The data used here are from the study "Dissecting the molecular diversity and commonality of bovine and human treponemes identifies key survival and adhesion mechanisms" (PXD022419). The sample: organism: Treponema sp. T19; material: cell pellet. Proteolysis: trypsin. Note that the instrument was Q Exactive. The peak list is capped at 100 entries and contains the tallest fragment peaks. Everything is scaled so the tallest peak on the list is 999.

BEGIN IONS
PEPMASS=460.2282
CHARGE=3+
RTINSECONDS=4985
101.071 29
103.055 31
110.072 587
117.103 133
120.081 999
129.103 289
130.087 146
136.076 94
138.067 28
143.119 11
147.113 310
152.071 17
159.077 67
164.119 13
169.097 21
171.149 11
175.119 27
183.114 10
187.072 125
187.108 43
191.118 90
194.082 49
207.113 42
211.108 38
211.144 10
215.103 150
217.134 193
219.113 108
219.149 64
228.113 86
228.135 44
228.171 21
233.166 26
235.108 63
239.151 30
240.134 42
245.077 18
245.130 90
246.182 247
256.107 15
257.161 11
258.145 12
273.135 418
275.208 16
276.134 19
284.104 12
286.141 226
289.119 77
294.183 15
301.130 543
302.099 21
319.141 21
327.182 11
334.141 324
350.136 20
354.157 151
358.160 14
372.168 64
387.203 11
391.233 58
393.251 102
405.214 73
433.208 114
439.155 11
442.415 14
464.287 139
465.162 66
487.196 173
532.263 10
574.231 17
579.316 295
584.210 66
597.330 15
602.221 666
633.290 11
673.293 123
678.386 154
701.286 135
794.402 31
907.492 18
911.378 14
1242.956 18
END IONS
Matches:
1. HYADDVVDAFVK | 0.99
Mods: none; Bonds covered: 10 of 11; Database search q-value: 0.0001; Observed mass: 1377.663 Da
Fragment assignments:
| m/z | ion |
|---|---|
| 110.072 | Imm-H |
| 120.081 | Imm-F |
| 129.103 | y1-H2O |
| 130.087 | y1-NH3 |
| 136.076 | Imm-Y |
| 147.113 | y1 |
| 159.077 | internal AD-CO |
| 187.072 | internal AD |
| 187.108 | internal DV-CO |
| 191.118 | internal AF-CO |
| 207.113 | internal YA-CO |
| 215.103 | internal DV |
| 219.113 | internal AF |
| 228.171 | y2-H2O |
| 235.108 | internal YA |
| 246.182 | y2 |
| 273.135 | a2 |
| 286.141 | internal VDA |
| 301.130 | b2 |
| 302.099 | internal ADD |
| 334.141 | internal DAF |
| 350.136 | internal YAD |
| 354.157 | b3-H2O |
| 372.168 | b3 |
| 393.251 | y3 |
| 433.208 | internal VDAF |
| 464.287 | y4 |
| 465.162 | internal YADD |
| 487.196 | b4 |
| 574.231 | a5 |
| 579.316 | y5 |
| 584.210 | b5-H2O |
| 602.221 | b5 |
| 673.293 | a6 |
| 678.386 | y6 |
| 701.286 | b6 |